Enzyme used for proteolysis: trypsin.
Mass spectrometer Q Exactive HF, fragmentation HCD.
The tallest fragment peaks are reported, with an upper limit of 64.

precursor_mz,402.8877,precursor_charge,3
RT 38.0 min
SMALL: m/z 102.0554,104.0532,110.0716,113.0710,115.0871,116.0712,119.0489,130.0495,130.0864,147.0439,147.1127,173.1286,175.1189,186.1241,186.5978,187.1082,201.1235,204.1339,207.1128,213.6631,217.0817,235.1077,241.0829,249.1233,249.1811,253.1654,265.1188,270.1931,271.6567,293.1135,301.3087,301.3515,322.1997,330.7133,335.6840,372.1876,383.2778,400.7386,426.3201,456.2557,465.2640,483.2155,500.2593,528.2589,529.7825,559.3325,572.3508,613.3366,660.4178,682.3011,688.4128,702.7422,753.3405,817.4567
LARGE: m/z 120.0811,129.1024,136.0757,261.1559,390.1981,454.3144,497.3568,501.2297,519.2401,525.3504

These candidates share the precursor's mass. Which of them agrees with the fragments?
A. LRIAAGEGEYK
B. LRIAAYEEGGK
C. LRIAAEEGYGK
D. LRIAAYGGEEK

Option B.

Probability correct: 99%
Interpreted peaks: 102.0554 is immonium E; 129.1024 is y1-H2O; 130.0864 is y1-NH3; 136.0757 is immonium Y; 147.1127 is y1; 186.1241 is y2-H2O; 186.5978 is y4-H2O^2; 187.1082 is y2-NH3; 204.1339 is y2; 207.1128 is int. AY-CO; 235.1077 is int. AY; 253.1654 is b2-NH3; 261.1559 is y3; 265.1188 is int. YE-CO; 270.1931 is b2; 293.1135 is int. YE; 372.1876 is y4-H2O; 383.2778 is b3; 390.1981 is y4; 426.3201 is a4; 454.3144 is b4; 497.3568 is a5; 501.2297 is y5-H2O; 519.2401 is y5; 525.3504 is b5; 660.4178 is a6; 682.3011 is y6; 688.4128 is b6; 753.3405 is y7; 817.4567 is b7